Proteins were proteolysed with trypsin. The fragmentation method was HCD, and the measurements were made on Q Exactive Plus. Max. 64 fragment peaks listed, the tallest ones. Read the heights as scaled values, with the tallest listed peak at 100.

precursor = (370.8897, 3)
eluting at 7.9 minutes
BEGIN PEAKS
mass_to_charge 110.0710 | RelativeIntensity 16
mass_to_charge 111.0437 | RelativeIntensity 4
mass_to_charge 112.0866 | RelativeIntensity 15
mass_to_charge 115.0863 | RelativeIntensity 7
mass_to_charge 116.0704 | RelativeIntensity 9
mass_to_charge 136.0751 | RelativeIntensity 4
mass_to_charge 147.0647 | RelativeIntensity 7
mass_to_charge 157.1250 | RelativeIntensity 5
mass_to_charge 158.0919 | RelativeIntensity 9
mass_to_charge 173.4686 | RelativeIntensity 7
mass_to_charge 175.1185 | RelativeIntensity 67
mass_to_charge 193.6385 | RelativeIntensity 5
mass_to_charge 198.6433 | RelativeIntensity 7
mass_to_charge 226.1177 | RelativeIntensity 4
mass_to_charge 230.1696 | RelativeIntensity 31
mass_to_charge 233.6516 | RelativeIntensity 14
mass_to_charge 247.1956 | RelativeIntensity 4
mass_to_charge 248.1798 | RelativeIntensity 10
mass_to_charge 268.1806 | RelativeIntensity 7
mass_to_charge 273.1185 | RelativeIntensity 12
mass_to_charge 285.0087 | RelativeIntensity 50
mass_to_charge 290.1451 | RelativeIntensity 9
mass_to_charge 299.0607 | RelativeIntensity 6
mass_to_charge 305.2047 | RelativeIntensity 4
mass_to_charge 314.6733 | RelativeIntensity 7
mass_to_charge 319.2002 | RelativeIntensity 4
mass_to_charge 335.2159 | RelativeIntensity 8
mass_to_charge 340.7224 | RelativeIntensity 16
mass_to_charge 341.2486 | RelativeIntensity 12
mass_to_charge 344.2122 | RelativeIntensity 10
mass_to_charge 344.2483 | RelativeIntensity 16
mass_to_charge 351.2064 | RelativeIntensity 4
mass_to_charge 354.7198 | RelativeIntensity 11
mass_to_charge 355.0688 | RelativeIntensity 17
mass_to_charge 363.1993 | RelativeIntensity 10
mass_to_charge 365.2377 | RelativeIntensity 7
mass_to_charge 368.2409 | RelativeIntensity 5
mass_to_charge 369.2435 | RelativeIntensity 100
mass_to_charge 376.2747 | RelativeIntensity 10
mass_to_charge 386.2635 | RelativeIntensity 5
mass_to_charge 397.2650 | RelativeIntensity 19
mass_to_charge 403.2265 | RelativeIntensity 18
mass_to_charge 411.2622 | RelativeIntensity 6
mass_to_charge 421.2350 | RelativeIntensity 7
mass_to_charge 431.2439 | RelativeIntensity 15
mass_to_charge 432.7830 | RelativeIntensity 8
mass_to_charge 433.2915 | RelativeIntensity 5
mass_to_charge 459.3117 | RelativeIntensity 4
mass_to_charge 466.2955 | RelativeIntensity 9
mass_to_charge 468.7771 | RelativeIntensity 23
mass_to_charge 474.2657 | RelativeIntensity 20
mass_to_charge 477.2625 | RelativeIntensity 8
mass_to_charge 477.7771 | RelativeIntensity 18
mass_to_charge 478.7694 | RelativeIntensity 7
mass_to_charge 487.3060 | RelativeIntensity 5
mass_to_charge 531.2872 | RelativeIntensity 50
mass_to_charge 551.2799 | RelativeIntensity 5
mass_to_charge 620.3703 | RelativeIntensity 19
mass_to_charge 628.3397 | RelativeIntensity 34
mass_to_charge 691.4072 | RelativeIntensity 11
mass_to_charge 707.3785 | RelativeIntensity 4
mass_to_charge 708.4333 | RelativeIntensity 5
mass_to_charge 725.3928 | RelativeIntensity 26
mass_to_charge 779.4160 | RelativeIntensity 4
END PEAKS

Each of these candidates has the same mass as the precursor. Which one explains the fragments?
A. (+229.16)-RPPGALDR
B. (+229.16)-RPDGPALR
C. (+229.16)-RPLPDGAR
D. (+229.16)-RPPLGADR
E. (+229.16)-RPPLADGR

A - (+229.16)-RPPGALDR. Tally of matched b and y ions: 15 for A, 7 for B, 7 for C, 10 for D and 8 for E.

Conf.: high, 99%
Assignments: 175.1185 y1 | 531.2872 y5 | 628.3397 y6 | 230.1696 intact tag | 725.3928 y7 | 468.7771 b7²⁺ | 474.2657 y4 | 620.3703 b4-NH3 | 403.2265 y3 | 112.0866 imm. R-NH3 | 233.6516 b2-NH3²⁺ | 273.1185 y2-NH3 | 691.4072 b5-NH3 | 354.7198 b5²⁺ | 363.1993 y7²⁺ | 158.0919 y1-NH3 | 290.1451 y2 | 466.2955 b2-NH3 | 314.6733 y6²⁺ | 411.2622 b6²⁺ | 708.4333 b5 | 551.2799 internal-PPGALD | 193.6385 b1²⁺ | 707.3785 y7-H2O | 319.2002 b4²⁺ | 226.1177 internal-PGA